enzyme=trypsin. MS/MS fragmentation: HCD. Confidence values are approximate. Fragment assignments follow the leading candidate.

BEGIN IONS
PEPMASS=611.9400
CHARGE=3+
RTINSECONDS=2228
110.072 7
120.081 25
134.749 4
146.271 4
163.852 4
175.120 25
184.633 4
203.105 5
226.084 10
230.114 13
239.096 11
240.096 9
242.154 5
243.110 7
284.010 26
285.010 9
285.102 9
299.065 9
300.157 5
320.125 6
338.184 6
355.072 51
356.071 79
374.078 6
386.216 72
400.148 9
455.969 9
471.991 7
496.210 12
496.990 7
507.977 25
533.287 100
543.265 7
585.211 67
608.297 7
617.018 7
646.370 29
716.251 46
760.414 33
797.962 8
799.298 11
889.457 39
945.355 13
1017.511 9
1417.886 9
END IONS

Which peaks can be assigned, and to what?
y1 = 175.12, y3 = 386.22, y4 = 533.29, y5 = 646.37, y6 = 760.41, y7 = 889.46, y8 = 1017.51, b2 = 285.10, b5 = 585.21, b6 = 716.25, b8 = 945.36, b7-H2O^2+ = 400.15, int. TQ = 230.11, imm. H = 110.07, imm. F = 120.08

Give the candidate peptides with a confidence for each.
HM(ox)DGQMTQENIFPNR [secure]

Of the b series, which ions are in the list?
b2, b5, b6 and b8.

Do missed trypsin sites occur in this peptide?
No missed cleavages.